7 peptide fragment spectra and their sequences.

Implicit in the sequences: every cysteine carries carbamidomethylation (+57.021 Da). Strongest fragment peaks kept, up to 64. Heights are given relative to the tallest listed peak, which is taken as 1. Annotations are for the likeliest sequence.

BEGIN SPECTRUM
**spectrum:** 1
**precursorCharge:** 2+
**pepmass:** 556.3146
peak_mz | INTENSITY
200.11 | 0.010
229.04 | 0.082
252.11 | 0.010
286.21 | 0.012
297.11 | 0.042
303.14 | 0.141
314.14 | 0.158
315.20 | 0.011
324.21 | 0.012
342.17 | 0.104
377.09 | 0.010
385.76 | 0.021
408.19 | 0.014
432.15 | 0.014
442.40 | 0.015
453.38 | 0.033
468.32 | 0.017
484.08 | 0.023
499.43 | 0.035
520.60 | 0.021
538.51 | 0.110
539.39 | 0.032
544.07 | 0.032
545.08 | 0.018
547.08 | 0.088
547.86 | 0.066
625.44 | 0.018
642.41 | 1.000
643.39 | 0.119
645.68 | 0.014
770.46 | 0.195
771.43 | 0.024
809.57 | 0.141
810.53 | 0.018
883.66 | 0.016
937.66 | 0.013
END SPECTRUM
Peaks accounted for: {"303.14": "y(2) +QR", "642.41": "y(5) +PLE", "770.46": "y(6) +K", "385.76": "y(6)^2", "499.43": "y(8)^2 +NL", "229.04": "b(3) +GGN", "342.17": "b(4) +L", "809.57": "b(8)", "453.38": "b(5)-NH3", "314.14": "a(4)", "547.08": "prec-H2O^2", "643.39": "y(5) 13C", "771.43": "y(6) 13C", "810.53": "b(8) 13C"}
First choice: GGNLKPLEQR
How sure: high, 99%
Calculated monoisotopic mass: 1110.6146 Da
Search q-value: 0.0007
Order taken from the database: P6-E8, Q9-R10

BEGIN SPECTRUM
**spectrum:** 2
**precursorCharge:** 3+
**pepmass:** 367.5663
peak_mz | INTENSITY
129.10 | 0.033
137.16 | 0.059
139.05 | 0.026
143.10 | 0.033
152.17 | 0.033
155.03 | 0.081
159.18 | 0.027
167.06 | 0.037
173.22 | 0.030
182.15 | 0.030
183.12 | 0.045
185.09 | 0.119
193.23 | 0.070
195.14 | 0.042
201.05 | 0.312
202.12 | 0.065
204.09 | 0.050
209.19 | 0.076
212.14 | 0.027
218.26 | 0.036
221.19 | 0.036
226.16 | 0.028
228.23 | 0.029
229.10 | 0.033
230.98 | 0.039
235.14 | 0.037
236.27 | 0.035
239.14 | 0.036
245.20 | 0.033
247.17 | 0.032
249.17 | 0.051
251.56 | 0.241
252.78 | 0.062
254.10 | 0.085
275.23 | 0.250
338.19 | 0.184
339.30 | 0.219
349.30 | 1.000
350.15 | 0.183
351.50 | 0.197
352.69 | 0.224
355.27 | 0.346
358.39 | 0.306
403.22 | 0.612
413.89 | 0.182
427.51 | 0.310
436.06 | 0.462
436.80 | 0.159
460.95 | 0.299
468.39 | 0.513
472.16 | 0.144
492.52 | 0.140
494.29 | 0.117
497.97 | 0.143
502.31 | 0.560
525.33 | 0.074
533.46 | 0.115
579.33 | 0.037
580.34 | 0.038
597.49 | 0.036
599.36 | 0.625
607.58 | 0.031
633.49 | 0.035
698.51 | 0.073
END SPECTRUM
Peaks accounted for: {"204.09": "y(2) +GK", "275.23": "y(3) +A", "403.22": "y(4) +Q", "502.31": "y(5) +V", "251.56": "y(5)^2", "633.49": "y(6) +M", "355.27": "b(3) +KIL", "468.39": "b(4) +L", "599.36": "b(5) +M", "698.51": "b(6) +V", "413.89": "b(7)^2 +Q", "338.19": "b(3)-NH3"}
First choice: KILLMVQAGK
How sure: high, 99%
Calculated monoisotopic mass: 1099.6787 Da
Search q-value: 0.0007
Source protein: 6-phosphogluconate dehydrogenase, decarboxylating (gnd, Q931R3)
Position in protein: 68-77
Order taken from the database: K1-L3, G9-K10

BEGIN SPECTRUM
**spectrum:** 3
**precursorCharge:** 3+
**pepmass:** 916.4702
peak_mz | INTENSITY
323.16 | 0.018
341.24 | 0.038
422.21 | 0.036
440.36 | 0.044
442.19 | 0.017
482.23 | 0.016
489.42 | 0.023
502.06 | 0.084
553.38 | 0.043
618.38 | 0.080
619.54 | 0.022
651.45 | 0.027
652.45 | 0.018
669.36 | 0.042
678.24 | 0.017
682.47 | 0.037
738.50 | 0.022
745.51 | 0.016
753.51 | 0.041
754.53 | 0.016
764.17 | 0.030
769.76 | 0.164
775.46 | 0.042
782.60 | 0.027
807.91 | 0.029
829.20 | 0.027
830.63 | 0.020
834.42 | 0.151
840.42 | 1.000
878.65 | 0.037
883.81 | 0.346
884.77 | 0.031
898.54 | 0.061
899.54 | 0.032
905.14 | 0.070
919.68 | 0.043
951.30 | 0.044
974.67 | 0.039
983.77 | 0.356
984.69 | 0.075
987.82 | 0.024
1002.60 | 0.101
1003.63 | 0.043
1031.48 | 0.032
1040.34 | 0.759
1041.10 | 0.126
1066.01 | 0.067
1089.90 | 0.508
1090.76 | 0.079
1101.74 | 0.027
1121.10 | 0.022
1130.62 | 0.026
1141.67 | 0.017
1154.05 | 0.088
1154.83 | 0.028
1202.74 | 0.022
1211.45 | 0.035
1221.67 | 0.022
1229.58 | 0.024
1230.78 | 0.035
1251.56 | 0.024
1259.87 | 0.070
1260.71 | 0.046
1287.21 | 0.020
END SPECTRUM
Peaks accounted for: {"489.42": "y(5)", "618.38": "y(6) +E", "1002.60": "y(9) +RLD", "502.06": "y(9)^2", "1230.78": "y(11) +ID", "883.81": "y(16)^2", "983.77": "y(18)^2 +EA", "1040.34": "y(19)^2 +L", "1089.90": "y(20)^2 +V", "1154.05": "y(21)^2 +K", "769.76": "y(21)^3", "1259.87": "y(23)^2 +PD", "840.42": "y(23)^3", "442.19": "b(4)", "669.36": "b(6) +KV", "782.60": "b(7) +L", "619.54": "y(6) 13C", "1003.63": "y(9) 13C"}
First choice: NDPDKVLEAPHTTVIDRLDEATAAR
How sure: high, 99%
Calculated monoisotopic mass: 2746.3886 Da
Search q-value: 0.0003
Source protein: Probable glycine dehydrogenase (decarboxylating) subunit 2 (gcvPB, A6QH79)
Position in protein: 453-477
Order taken from the database: N1-D2, P3-D4, E8-A9, P10-V14, I15-D16, R17-D19, A21-R25

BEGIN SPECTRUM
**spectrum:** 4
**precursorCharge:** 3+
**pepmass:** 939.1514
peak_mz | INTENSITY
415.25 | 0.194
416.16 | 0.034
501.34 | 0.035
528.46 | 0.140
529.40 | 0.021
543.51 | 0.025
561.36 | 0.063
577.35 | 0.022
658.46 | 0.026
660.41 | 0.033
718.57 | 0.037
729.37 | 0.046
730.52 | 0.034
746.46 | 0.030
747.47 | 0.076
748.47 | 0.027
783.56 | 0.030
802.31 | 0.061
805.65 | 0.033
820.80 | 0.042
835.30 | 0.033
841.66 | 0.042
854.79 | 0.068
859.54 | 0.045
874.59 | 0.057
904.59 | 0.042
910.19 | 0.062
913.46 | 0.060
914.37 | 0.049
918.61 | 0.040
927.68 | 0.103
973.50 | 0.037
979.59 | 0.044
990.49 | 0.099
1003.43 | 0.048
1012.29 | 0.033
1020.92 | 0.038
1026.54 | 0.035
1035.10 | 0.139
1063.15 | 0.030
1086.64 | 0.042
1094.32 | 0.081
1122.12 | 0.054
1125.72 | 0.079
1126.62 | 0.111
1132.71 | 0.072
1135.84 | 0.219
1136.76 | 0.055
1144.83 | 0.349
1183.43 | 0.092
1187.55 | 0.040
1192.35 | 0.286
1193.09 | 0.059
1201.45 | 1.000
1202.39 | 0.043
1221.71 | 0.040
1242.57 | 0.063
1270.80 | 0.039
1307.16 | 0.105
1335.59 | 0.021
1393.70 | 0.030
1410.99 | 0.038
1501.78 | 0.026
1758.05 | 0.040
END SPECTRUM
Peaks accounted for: {"415.25": "y(4)", "528.46": "y(5) +L", "859.54": "y(8) +ETT", "990.49": "y(9) +M", "1183.43": "b(11)", "913.46": "b(17)^2", "1094.32": "b(20)^2 +MET", "1144.83": "b(21)^2 +T", "1201.45": "b(22)^2 +L", "1307.16": "b(24)^2 +PN", "973.50": "y(9)-NH3", "1086.64": "y(10)-NH3", "1135.84": "b(21)-H2O^2", "1192.35": "b(22)-H2O^2", "416.16": "y(4) 13C", "529.40": "y(5) 13C"}
First choice: EIANQVLDTKAETVEALMETTLPNGK
How sure: fairly high, 90%
Calculated monoisotopic mass: 2814.4321 Da
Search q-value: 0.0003
Source protein: Elongation factor Ts (tsf, A6QGF7)
Position in protein: 95-120
Order taken from the database: E1-A11, E12-L17, E19-T20, P23-N24, G25-K26

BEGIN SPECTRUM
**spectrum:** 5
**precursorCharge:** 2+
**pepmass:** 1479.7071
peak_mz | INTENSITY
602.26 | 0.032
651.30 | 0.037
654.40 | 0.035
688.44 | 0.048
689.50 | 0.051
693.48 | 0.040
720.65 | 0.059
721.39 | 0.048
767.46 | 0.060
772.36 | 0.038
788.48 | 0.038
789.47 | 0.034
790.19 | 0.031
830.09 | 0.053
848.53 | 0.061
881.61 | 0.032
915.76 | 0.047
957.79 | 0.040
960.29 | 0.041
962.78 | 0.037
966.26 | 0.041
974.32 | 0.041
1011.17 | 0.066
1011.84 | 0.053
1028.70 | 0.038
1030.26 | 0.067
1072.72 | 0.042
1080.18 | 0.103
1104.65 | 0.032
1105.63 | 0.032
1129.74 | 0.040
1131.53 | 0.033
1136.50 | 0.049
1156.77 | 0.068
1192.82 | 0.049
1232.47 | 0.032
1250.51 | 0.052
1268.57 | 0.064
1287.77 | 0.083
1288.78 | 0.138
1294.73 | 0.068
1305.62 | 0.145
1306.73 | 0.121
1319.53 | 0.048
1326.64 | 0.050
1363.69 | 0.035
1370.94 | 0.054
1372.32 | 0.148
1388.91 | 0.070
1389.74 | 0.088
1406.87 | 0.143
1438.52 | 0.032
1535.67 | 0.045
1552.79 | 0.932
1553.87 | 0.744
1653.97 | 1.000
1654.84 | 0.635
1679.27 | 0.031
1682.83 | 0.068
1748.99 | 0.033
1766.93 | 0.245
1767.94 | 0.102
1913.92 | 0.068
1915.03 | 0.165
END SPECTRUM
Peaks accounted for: {"848.53": "y(8)", "1326.64": "y(12)", "1552.79": "y(14) +PE", "1653.97": "y(15) +T", "1766.93": "y(16) +L", "1913.92": "y(17) +F", "1192.82": "b(11)", "1305.62": "b(12) +L", "1406.87": "b(13) +T", "1535.67": "y(14)-NH3", "1748.99": "y(16)-H2O", "881.61": "b(9)-NH3", "1028.70": "b(10)-NH3", "1287.77": "b(12)-H2O", "1288.78": "b(12)-NH3", "1389.74": "b(13)-NH3", "1306.73": "b(12) 13C", "1553.87": "y(14) 13C", "1654.84": "y(15) 13C", "1767.94": "y(16) 13C"}
First choice: SENGVISNPFFLTPEESVYEAEALMGK
How sure: fairly high, 90%
Calculated monoisotopic mass: 2957.4005 Da
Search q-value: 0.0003
Source protein: Inosine-5'-monophosphate dehydrogenase (guaB, P65169)
Position in protein: 91-117
Order taken from the database: S1-F10, P14-E15, E16-Y19, E20-K27

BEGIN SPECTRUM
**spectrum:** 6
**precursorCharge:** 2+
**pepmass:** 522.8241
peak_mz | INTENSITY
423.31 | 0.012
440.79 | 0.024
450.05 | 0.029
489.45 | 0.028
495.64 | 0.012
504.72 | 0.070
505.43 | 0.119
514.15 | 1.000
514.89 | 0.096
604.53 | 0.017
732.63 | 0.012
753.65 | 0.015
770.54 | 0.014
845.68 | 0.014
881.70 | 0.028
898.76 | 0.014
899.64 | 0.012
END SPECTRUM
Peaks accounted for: {"489.45": "y(4)", "770.54": "b(7)", "881.70": "b(8)-NH3", "514.15": "prec-H2O^2"}
First choice: QAIKDTIKK
How sure: high, 99%
Calculated monoisotopic mass: 1043.6339 Da
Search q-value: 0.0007
Source protein: Cell division protein FtsA (ftsA, P63764)
Position in protein: 54-62
Order taken from the database: Q1-D5, T6-I7

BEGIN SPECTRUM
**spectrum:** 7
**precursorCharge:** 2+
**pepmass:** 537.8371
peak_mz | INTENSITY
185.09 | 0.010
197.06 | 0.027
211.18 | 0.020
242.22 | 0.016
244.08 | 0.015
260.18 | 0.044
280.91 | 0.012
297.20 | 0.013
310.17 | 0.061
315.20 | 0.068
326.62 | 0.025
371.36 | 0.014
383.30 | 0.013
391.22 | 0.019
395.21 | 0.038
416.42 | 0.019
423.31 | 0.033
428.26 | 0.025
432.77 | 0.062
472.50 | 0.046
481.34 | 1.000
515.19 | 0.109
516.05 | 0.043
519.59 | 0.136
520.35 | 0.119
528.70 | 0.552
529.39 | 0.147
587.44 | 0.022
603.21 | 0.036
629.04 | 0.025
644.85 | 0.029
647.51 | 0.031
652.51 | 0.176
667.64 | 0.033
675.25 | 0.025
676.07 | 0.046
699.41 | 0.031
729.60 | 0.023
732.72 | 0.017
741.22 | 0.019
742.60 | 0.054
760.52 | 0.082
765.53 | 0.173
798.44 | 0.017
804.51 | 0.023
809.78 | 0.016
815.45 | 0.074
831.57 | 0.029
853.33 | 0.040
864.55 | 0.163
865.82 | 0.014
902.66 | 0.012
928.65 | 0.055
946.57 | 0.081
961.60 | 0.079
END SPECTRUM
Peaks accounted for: {"315.20": "y(3) +PAK", "428.26": "y(4) +L", "515.19": "y(5) +S", "652.51": "y(6) +H", "765.53": "y(7) +I", "864.55": "y(8) +V", "432.77": "y(8)^2", "961.60": "y(9) +P", "481.34": "y(9)^2", "310.17": "b(3) +IPV", "423.31": "b(4) +I", "647.51": "b(6) +HS", "760.52": "b(7) +L", "928.65": "b(9) +PA", "742.60": "b(7)-H2O", "395.21": "a(4)", "528.70": "prec-H2O^2", "516.05": "y(5) 13C"}
First choice: IPVIHSLPAK
How sure: high, 99%
Calculated monoisotopic mass: 1073.6597 Da
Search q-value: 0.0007
Source protein: Pyruvate oxidase (poxB, A0A0H3KIX5)
Position in protein: 230-239
Order taken from the database: P8-A9

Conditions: Source species: Staphylococcus aureus subsp. aureus str. Newman. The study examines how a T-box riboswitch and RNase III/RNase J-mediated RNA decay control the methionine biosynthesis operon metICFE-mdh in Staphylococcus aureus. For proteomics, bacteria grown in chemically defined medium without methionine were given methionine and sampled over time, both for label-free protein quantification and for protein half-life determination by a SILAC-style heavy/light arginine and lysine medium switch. Proteolysis was carried out with trypsin. Fragments were measured at unit resolution, so match them within 0.5 m/z.